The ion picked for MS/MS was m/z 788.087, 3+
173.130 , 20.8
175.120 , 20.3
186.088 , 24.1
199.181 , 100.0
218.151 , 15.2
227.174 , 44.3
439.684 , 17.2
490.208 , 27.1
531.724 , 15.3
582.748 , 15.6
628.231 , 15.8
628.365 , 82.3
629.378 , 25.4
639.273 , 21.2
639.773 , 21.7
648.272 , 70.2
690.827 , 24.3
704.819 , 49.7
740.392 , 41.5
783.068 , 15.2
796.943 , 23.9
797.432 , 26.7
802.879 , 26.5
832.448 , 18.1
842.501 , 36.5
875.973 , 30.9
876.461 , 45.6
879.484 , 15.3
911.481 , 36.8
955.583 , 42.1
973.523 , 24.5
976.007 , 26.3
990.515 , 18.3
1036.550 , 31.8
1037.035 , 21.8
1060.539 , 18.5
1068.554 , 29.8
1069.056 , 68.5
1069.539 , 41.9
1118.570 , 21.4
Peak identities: 175.120 [y1]; 973.523 [y9]; 740.392 [y14++]; 796.943 [y15++]; 832.448 [y16++]; 875.973 [y17++]; 911.481 [y18++]; 976.007 [y19++]; 1068.554 [y21++]; 227.174 [b2]; 879.484 [y18-CH4SO++]; 1036.550 [y21-CH4SO++]; 199.181 [a2]; 1069.056 [y21++ iso1]
Assignment: LIGQEASALGVNHVM[Oxidation]GPVVDLAR
Match confidence: 90%
Modifications: oxidation on M15
Elemental formula: C102H172N30O32S
Explained intensity: 40%
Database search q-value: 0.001
Organism: Aspergillus oryzae
Observed mass: 2361.239 Da

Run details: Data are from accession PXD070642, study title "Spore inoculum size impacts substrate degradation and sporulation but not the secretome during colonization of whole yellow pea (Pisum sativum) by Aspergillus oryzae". Species listed for the study: Lathyrus oleraceus and Aspergillus oryzae RIB40. Aqueous extracts of colonized peas; SDC lysis, TCEP/CAA reduction-alkylation, Lys-C/trypsin digestion, C18 cleanup; nanoLC C18 85 min gradient, Orbitrap Exploris 480 DDA HCD, technical triplicates. Sample conditions: material: aqueous extract of colonized pea; time: 7 days; medium: whole yellow pea (solid-state fermentation). Proteins were digested with trypsin. Measured on Orbitrap Exploris 480.